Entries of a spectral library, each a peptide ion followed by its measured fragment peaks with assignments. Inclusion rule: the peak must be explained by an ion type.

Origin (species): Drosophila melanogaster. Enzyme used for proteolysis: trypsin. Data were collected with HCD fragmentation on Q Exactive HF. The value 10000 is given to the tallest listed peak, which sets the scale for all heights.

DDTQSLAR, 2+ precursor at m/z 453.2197
74.061 / 2983 "Imm-T"
84.045 / 1304 "Imm-Q-NH3"
86.097 / 377 "Imm-L/I"
88.040 / 2405 "a1"
101.071 / 937 "Imm-Q"
175.119 / 2715 "y1"
202.120 / 199 "int(TQ-CO)"
203.066 / 2664 "a2"
212.102 / 358 "int(TQ-H2O)"
229.129 / 777 "y2-NH3"
230.113 / 1732 "int(TQ)"
231.061 / 3606 "b2"
246.156 / 2263 "y2"
278.665 / 911 "y5-H2O++"
314.098 / 1042 "b3-H2O"
329.186 / 914 "y6-H2O++"
332.110 / 271 "b3"
359.240 / 1963 "y3"
386.697 / 286 "y7-H2O++"
429.245 / 227 "y4-NH3"
446.273 / 10000 "y4"
556.316 / 332 "y5-H2O"
557.305 / 2428 "y5-NH3"
574.331 / 4036 "y5"
675.381 / 1876 "y6"
Estimated confidence: 99%

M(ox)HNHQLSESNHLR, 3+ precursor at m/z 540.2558
175.119 / 7556 "y1"
221.104 / 1984 "b2-CH4SO"
332.632 / 5921 "b5++"
425.260 / 1710 "y3"
536.204 / 1411 "b4"
626.339 / 5170 "y5"
755.377 / 2369 "y6"
825.381 / 1558 "y7-NH3"
842.422 / 10000 "y7"
Estimated confidence: 99%

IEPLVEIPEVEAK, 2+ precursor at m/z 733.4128
102.056 / 567 "Imm-E"
129.103 / 1591 "y1-H2O"
130.087 / 325 "y1-NH3"
147.113 / 1216 "y1"
200.139 / 244 "y2-H2O"
201.123 / 556 "y2-NH3"
215.139 / 2859 "a2"
218.151 / 2299 "y2"
243.134 / 2612 "b2"
310.212 / 2532 "int(PLV)"
326.172 / 1090 "int(PEV)"
329.183 / 938 "y3-H2O"
340.187 / 786 "b3"
342.203 / 809 "int(LVE)"
347.193 / 1321 "y3"
439.256 / 3420 "int(EPLV)"
446.262 / 992 "y4"
455.213 / 1409 "int(PEVE)"
524.344 / 641 "a5"
526.254 / 759 "int(PEVEA)"
552.340 / 1615 "b5"
612.351 / 2466 "y11++"
654.346 / 244 "y6-H2O"
672.358 / 10000 "y6"
785.445 / 2781 "y7"
914.484 / 5210 "y8"
1013.553 / 6763 "y9"
1126.640 / 1431 "y10"
1223.697 / 1677 "y11"
Estimated confidence: 99%

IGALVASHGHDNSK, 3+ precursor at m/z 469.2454
110.072 / 10000 "Imm-H"
129.102 / 8431 "y1-H2O"
130.087 / 5664 "y1-NH3"
143.118 / 2406 "a2"
147.113 / 6396 "y1"
171.113 / 8757 "b2"
242.150 / 8376 "b3"
348.187 / 1277 "y3"
441.202 / 1133 "y8++"
476.712 / 1635 "y9++"
526.254 / 2091 "y10++"
646.815 / 4810 "y13++"
657.296 / 2882 "y6"
881.382 / 5203 "y8"
952.420 / 4982 "y9"
Estimated confidence: 99%

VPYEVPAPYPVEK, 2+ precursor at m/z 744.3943
129.102 / 188 "y1-H2O"
130.086 / 227 "y1-NH3"
136.076 / 1350 "Imm-Y"
147.113 / 299 "y1"
169.097 / 284 "int(PA)"
169.133 / 1819 "a2"
197.129 / 1931 "b2"
201.123 / 299 "int(EV-CO)"
229.117 / 205 "int(EV)"
233.128 / 2424 "int(PY-CO)"
258.144 / 610 "y2-H2O"
261.124 / 2400 "int(PY)"
265.120 / 230 "int(YE-CO)"
276.156 / 551 "y2"
293.113 / 1186 "int(YE)"
326.170 / 902 "int(EVP)"
342.181 / 185 "b3-H2O"
360.190 / 650 "b3"
390.166 / 4663 "int(PYE)"
392.182 / 259 "int(YEV)"
429.210 / 238 "int(PAPY)"
457.246 / 256 "int(PYPV)"
461.240 / 1376 "a4"
472.277 / 4668 "y4"
489.235 / 5884 "b4"
586.291 / 257 "int(PYEVP)"
588.301 / 1458 "b5"
694.852 / 228 "y12++"
732.394 / 4309 "y6"
803.424 / 574 "y7"
900.484 / 10000 "y8"
999.553 / 1182 "y9"
1016.529 / 314 "b9"
1110.600 / 224 "y10-H2O"
1128.584 / 848 "y10"
1291.647 / 1207 "y11"
Estimated confidence: 99%